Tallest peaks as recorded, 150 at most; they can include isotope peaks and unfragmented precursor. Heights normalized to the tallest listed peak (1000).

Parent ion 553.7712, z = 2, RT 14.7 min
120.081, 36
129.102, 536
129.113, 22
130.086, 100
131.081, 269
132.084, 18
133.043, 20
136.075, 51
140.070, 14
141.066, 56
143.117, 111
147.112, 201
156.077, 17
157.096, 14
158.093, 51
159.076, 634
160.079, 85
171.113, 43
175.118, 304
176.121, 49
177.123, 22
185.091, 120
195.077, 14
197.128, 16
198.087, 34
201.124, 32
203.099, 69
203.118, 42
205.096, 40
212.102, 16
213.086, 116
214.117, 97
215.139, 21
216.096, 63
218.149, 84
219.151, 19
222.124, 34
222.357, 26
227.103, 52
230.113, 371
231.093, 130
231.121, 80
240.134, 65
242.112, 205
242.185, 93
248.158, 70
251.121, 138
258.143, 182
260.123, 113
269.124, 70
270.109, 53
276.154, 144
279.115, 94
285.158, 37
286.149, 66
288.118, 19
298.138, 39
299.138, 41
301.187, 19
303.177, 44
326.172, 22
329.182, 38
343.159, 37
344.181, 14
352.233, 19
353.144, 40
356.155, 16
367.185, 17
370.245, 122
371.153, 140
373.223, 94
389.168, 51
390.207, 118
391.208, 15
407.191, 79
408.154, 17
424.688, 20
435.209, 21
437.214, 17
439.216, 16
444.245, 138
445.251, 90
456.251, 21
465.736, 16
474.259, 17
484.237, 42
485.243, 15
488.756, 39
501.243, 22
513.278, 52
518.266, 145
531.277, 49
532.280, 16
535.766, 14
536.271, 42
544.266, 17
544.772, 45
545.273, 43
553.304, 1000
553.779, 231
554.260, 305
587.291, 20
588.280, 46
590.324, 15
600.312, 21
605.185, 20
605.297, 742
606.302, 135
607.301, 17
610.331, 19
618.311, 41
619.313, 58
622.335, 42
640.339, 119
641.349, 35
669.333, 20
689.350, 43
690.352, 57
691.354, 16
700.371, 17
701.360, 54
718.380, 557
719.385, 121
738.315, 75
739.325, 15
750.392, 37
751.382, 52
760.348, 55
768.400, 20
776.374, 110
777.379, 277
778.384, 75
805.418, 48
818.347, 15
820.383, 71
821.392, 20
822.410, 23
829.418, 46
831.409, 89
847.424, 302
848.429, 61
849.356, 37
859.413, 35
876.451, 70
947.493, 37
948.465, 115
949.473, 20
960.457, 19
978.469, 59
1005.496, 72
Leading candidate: TGTELSQSQR
Estimated confidence: 0.99
Modified residues: none; Calculated monoisotopic mass: 1105.5364 Da; Matched intensity: 40%; Cleavages seen: 9 of 9; Measured neutral mass: 1105.528 Da; Order not shown by the fragments: none
Fragment ions:
* 129.11 = immonium R
* 131.08 = a2
* 132.08 = a2 isotope
* 141.07 = b2-H2O
* 158.09 = y1-NH3
* 159.08 = b2
* 160.08 = b2 isotope
* 175.12 = y1
* 176.12 = y1 isotope
* 198.09 = int SQ-H2O
* 201.12 = int LS
* 216.10 = int SQ
* 242.11 = b3-H2O
* 260.12 = b3
* 270.11 = int GTE-H2O
* 286.15 = y2-NH3
* 288.12 = int GTE
* 303.18 = y2
* 326.17 = int TEL-H2O
* 329.18 = int LSQ
* 344.18 = int TEL
* 371.15 = b4-H2O
* 389.17 = b4
* 390.21 = y3
* 391.21 = y3 isotope
* 465.74 = y8-H2O++
* 484.24 = b5-H2O
* 485.24 = b5-H2O isotope
* 501.24 = y4-NH3
* 518.27 = y4
* 544.77 = precursor-H2O++
* 545.27 = precursor-H2O++ isotope
* 587.29 = y5-H2O
* 605.30 = y5
* 606.30 = y5 isotope
* 607.30 = y5 2nd isotope
* 700.37 = y6-H2O
* 701.36 = y6-NH3
* 718.38 = y6
* 719.39 = y6 isotope
* 829.42 = y7-H2O
* 847.42 = y7
* 848.43 = y7 isotope
* 948.47 = y8
* 949.47 = y8 isotope
* 1005.50 = y9

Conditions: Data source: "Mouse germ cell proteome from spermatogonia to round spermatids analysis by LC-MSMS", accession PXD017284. organism=Mus musculus. Sample conditions: material: male germ cells; fraction: fraction 1. enzyme=trypsin. Fragmentation was carried out by HCD, with Q Exactive HF as the instrument.